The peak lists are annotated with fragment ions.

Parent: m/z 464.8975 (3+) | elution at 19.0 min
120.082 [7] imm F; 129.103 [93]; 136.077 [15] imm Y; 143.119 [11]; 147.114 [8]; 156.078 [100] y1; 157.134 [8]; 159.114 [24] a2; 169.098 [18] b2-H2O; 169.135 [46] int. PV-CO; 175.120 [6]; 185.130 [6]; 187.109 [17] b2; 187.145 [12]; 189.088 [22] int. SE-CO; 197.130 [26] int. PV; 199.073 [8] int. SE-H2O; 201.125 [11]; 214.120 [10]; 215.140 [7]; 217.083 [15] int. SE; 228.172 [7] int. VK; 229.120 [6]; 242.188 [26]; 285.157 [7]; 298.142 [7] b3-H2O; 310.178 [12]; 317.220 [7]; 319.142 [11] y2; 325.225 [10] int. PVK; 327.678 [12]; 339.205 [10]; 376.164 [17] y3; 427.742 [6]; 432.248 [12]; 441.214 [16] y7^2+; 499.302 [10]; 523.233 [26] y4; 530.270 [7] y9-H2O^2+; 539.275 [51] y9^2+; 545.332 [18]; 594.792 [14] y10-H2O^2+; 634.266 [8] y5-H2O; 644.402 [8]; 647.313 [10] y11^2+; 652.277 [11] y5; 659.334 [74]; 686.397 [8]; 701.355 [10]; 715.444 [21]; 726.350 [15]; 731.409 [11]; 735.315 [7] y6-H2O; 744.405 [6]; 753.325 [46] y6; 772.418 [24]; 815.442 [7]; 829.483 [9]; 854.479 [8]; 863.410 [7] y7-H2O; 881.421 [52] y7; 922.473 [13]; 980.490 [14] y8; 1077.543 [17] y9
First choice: VSEPVKTEFGYH [firm, 99%]
PTMs: none; Calculated monoisotopic mass: 1391.6721 Da; Precursor error: -1.0 ppm; Explained intensity: 55%; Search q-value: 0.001; Measured neutral mass: 1391.671 Da; Termini: one end was not made by the enzyme

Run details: Sample: Candidatus Kuenenia stuttgartensis. Proteolytic enzyme: trypsin. The mass spectrometer used was Orbitrap Fusion, with HCD as the fragmentation method.